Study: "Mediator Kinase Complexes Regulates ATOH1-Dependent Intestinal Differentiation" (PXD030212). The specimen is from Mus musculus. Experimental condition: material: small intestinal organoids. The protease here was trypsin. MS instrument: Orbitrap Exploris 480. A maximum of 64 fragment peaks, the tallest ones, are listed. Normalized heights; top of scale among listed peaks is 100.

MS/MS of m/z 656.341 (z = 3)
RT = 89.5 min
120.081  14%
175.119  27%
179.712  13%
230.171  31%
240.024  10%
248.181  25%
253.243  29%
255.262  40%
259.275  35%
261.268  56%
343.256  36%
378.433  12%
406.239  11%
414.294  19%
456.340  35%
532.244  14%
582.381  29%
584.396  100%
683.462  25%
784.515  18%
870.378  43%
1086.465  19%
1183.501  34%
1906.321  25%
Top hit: [TMT6plex]-LLQVTPTDSGEYVC[Carbamidomethyl]R - 0.99
PTMs: a TMT 6/10/11-plex tag on the N-terminus and carbamidomethylation on C14 | Calculated monoisotopic mass: 1966.0033 Da | Intensity explained: 53% | Cleavages seen: 8 of 14 | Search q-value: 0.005 | Measured neutral mass: 1966.001 Da | Order taken from the database: T7-D8, S9-C14
Matched peaks: y1 175.119, y7 870.378, y9 1086.465, y10 1183.501, b1 343.256, b2 456.340, b3 584.396, b4 683.462, b5 784.515, intact tag 230.171